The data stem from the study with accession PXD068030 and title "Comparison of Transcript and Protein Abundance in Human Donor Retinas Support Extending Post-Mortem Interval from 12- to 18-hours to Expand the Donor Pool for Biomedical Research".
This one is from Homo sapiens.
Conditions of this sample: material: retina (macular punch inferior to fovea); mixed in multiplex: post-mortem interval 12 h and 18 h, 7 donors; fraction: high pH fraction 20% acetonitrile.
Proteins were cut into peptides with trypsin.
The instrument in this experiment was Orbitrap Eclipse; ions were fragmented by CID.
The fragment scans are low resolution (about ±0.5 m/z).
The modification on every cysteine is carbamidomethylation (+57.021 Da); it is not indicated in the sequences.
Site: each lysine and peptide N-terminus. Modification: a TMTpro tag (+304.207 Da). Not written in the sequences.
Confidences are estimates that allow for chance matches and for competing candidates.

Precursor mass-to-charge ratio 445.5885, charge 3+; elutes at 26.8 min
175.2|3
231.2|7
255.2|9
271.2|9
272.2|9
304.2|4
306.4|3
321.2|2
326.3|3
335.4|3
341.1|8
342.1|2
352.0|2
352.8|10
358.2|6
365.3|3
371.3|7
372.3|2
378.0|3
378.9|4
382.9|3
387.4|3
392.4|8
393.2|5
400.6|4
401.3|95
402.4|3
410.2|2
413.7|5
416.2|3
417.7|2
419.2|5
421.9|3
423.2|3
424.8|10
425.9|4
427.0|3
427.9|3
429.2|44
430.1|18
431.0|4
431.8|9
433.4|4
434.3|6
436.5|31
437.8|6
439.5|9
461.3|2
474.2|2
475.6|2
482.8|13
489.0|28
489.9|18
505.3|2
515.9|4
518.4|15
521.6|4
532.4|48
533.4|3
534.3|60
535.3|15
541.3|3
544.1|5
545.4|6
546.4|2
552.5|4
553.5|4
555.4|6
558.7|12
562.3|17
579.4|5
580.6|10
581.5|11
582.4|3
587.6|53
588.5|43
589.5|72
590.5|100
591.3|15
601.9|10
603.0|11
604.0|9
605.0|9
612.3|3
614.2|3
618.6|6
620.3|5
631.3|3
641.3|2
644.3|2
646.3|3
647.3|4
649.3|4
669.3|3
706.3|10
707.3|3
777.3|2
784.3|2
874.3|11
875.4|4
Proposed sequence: RPAGDYVPR
How sure: 99%
Bond coverage: 8 of 8
Source protein: Transcription elongation factor A protein-like 6 (TCEAL6, Q6IPX3)
Neutral mass: 1333.744 Da
Order taken from the database: none
Fragment ions:
175.2: y1
255.2: y2-NH3
272.2: y2
371.3: y3
392.4: b5-H2O^2
401.3: b5^2
439.5: p-H2O^3
461.3: b1
482.8: b6^2
532.4: b7^2
534.3: y4
535.3: y4 13C
580.6: b8^2
649.3: y5
706.3: y6
707.3: y6 13C
777.3: y7
874.3: y8
875.4: y8 13C